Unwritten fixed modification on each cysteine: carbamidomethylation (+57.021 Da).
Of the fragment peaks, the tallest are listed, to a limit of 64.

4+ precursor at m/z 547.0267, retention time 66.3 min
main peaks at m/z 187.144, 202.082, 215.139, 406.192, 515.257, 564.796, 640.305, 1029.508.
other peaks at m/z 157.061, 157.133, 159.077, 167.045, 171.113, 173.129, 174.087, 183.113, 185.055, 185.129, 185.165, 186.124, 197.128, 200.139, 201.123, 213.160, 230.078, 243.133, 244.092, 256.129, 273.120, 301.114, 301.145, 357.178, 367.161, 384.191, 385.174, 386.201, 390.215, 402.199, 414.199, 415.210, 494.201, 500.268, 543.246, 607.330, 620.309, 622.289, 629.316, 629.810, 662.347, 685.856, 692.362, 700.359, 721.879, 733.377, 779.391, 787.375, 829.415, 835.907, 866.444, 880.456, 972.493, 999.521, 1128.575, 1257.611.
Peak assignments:
y4 406.192
y5 543.246
y6 640.305
y7 787.375
y9 972.493
y10 1029.508
y10++ 515.257
y11 1128.575
y11++ 564.796
y12 1257.611
y13++ 685.856
y17++ 835.907
b2 202.082
b3 301.145
b4 402.199
b7 629.316
y6-H2O 622.289
y12-H2O++ 620.309
b2-NH3 185.055
b4-H2O 384.191
b4-NH3 385.174
a2 174.087
internal AI-CO 157.133
internal LG 171.113
internal VT-CO 173.129
internal VT-H2O 183.113
internal AI 185.129
internal GK 186.124
internal TL-CO 187.144
internal TL-H2O 197.128
internal VT 201.123
internal TL 215.139
internal GGN[+0.9840] 230.078
internal IE 243.133
internal GN[+0.9840]A 244.092
internal GGN[+0.9840]A 301.114
internal GN[+0.9840]AI 357.178
internal GGKF 390.215
internal PHSGD 494.201
Sequences that fit: {"SNVTLGGN[+0.9840]AIEVGGKFPHSGDK": 0.75, "something unlisted": 0.25}
Measured neutral mass: 2184.078 Da

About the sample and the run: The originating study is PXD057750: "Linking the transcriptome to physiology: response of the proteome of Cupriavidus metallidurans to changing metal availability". The sample was obtained from Cupriavidus metallidurans CH34. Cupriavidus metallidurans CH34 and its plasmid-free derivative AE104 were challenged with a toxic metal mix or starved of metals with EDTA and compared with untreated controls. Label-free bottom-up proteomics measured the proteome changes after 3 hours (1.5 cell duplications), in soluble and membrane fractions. Experimental condition: medium: Tris-buffered mineral salt medium with sodium gluconate. Protein digestion was performed with trypsin. Mass spectrometer: Orbitrap Exploris 480. Fragmentation method: HCD.